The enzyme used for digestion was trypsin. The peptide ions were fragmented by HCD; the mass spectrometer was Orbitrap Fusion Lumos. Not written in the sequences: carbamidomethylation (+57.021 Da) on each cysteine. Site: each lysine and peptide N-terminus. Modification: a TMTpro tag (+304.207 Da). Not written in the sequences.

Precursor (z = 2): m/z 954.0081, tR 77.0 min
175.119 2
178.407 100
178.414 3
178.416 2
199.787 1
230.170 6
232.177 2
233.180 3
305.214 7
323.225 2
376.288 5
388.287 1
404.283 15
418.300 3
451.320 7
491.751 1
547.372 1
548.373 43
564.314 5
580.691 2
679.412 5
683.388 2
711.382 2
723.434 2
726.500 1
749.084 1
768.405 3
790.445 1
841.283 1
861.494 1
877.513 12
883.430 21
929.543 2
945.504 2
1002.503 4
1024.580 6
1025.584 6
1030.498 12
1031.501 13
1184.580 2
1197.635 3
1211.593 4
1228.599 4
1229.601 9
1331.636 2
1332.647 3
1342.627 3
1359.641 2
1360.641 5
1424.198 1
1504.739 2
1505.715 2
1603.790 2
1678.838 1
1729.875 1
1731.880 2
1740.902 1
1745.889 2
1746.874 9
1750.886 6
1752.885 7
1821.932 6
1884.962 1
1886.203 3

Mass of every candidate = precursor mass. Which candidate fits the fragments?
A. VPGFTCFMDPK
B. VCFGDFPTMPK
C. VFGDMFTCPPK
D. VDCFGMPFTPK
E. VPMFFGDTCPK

Answer B: VCFGDFPTMPK. The number of matched b and y ions is 4 for A, 13 for B, 4 for C, 6 for D and 4 for E.

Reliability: 0.99
Fragment ions:
mz,ion
305.214,tag ion
376.288,a1
404.283,b1
451.320,y1
548.373,y2
564.314,b2
679.412,y3
683.388,a3
711.382,b3
768.405,b4
877.513,y5
883.430,b5
1002.503,a6
1024.580,y6
1025.584,y6 M+1
1030.498,b6
1031.501,b6 M+1
1228.599,b8
1331.636,a9
1359.641,b9